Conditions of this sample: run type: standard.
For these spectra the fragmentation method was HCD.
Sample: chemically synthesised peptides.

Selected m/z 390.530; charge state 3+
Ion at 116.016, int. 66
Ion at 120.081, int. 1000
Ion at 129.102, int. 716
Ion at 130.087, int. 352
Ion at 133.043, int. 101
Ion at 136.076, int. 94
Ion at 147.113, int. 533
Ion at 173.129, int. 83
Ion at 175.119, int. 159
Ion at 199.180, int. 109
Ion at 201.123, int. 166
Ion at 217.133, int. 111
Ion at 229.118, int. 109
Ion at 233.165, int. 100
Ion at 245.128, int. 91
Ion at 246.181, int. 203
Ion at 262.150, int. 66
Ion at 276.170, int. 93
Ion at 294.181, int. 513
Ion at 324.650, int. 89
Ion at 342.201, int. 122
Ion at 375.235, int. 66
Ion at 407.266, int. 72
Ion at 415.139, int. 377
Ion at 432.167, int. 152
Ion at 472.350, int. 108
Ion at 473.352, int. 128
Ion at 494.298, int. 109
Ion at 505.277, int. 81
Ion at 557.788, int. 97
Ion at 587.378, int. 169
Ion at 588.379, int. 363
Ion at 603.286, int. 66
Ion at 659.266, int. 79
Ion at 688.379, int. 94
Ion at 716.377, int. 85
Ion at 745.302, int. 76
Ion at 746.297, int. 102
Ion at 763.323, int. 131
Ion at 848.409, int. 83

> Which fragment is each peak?
147.11,y1 +K
294.18,y2 +F
407.27,y3 +I
494.30,y4 +S
505.28,y8(2+)
432.17,b3 +C[Carbamidomethyl]DR
763.32,b6 +PFS
129.10,y1-H2O
130.09,y1-NH3
276.17,y2-H2O
415.14,b3-NH3
659.27,b5-NH3
745.30,b6-H2O
746.30,b6-NH3
133.04,a1
173.13,SI-CO internal
201.12,SI internal
217.13,PF-CO internal
245.13,PF internal
120.08,F immonium

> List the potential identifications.
C[Carbamidomethyl]DRPFSIFK
ID confidence: secure, 99%
Other contenders: nothing close

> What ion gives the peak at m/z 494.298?
m/z 494.298, ion y4, the last 4 residues (SIFK), charge 1+.

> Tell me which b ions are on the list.
b3 and b6.

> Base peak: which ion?
m/z 120.081 represents F immonium, namely the immonium ion of phenylalanine.

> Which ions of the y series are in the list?
y1, y2, y3, y4 and y8.